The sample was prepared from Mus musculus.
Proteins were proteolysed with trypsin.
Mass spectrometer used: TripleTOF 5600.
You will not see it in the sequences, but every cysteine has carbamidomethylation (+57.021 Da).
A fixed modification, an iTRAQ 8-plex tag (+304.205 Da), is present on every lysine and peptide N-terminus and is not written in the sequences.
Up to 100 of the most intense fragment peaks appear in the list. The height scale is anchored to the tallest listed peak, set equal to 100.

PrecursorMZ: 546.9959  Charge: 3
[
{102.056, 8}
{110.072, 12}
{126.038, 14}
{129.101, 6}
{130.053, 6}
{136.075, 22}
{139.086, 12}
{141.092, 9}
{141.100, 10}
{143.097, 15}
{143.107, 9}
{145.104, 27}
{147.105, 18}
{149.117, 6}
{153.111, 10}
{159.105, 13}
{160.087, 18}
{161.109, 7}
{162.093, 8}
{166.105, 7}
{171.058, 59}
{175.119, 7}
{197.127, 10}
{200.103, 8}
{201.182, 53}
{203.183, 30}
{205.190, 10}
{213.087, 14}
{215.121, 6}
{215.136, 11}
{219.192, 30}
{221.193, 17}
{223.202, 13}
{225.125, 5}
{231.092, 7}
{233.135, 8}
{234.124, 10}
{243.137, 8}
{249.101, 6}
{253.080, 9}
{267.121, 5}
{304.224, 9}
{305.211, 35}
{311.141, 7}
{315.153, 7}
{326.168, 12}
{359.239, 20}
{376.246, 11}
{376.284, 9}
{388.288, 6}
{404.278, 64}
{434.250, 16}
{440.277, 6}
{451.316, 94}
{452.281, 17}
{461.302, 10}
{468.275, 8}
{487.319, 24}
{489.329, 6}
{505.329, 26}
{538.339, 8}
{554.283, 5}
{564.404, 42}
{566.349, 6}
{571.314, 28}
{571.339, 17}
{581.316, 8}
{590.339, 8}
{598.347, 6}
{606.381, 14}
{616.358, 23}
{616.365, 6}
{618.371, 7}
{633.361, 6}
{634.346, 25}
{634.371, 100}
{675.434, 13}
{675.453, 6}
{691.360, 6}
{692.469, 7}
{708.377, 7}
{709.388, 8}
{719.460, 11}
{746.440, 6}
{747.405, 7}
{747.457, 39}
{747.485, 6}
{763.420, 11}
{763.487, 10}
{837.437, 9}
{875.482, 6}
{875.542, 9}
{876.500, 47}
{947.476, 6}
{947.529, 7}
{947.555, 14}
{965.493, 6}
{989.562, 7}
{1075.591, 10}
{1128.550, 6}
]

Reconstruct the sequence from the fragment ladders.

The 3+ precursor ion, m/z 546.9959, has neutral mass 1637.966 Da.

Start at 19.018 (water plus a proton) and follow the y series from the C-terminus:
y1 451.316: +432.298 = K(+304.21)
y2 564.404: +113.088 = L/I
y3 692.469: +128.065 = Q
y4 763.487: +71.018 = A
Last y ion to whole peptide (MH+): 875.49 = unidentified residues

Series: b; read from: N-terminus; start: a proton (1.007):
b1 404.278: +403.271 = V with the terminal +304.21
b2 505.329: +101.051 = T
b3 634.371: +129.042 = E
b4 747.457: +113.086 = L/I
b5 876.500: +129.043 = E
b6 947.529: +71.029 = A
b7 1075.591: +128.062 = Q
MH+ less water exceeds the last b ion by 545.37, corresponding to a gap (could be K(+304.21) + L/I, in either order)

The peptide assignment is VTELEAQLK, for which the calculated mass is 1637.981 Da. The mass differences alone cannot distinguish L from I.

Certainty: 0.99
Peak identities:
451.316,y1+ +K
564.404,y2+ +L
692.469,y3+ +Q
763.487,y4+ +A
618.371,y8++
404.278,b1+ +V
505.329,b2+ +T
634.371,b3+ +E
747.457,b4+ +L
876.500,b5+ +E
947.529,b6+ +A
1075.591,b7+ +Q
675.434,y3-NH3+
487.319,b2-H2O+
616.358,b3-H2O+
376.284,a1+
606.381,a3+
719.460,a4+
102.056,E immonium
305.211,cleaved tag